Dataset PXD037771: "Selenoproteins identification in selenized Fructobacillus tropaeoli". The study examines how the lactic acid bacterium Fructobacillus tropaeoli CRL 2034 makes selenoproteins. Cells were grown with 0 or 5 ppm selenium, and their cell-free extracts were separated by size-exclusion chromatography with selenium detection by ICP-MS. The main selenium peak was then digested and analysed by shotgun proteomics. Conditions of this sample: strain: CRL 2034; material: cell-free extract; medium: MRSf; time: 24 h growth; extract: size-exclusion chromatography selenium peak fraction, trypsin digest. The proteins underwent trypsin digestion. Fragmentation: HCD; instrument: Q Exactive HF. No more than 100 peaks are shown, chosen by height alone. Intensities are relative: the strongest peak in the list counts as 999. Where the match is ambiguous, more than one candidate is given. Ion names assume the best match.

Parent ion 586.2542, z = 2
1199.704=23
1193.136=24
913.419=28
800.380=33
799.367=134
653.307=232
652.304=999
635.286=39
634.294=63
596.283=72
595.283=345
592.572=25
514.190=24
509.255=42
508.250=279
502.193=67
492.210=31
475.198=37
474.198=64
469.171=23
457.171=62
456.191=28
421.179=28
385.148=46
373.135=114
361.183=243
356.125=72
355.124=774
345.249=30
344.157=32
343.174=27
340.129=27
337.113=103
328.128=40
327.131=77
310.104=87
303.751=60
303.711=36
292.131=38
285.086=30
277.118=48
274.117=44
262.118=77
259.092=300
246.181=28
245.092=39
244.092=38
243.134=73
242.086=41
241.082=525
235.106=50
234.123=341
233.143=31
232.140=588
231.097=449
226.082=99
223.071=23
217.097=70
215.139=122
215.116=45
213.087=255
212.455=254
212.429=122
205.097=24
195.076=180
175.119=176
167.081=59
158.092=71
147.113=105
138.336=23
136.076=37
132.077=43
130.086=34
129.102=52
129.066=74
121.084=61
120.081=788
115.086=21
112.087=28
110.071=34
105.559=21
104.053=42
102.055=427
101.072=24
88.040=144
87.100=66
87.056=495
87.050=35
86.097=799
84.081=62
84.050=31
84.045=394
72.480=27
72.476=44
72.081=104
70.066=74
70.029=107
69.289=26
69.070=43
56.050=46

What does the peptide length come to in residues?
10 residues.

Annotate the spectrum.
175.119 y1 +R | 232.140 y2 +G | 361.183 y3 +E | 508.250 y4 +F | 595.283 y5 +S | 652.304 y6 +G | 799.367 y7 +F | 913.419 y8 +N | 259.092 b2 +EE | 373.135 b3 +N | 158.092 y1-NH3 | 215.116 y2-NH3 | 343.174 y3-H2O | 344.157 y3-NH3 | 634.294 y6-H2O | 241.082 b2-H2O | 355.124 b3-H2O | 502.193 b4-H2O | 102.055 a1 | 231.097 a2 | 205.097 int. FG | 217.097 int. SF-H2O | 226.082 int. EN-H2O | 234.123 int. NF-CO | 235.106 int. SF | 244.092 int. EN | 262.118 int. NF | 274.117 int. FGS-H2O | 277.118 int. FE | 292.131 int. FGS | 84.045 imm. E-H2O | 87.056 imm. N | 112.087 imm. R-NH3 | 120.081 imm. F | 121.084 imm. F iso1 | 233.143 y2 iso1 | 242.086 b2-H2O iso1 | 356.125 b3-H2O iso1 | 509.255 y4 iso1 | 596.283 y5 iso1 | 653.307 y6 iso1

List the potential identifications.
EENFGSFEGR - 99%

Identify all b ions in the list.
b2 and b3.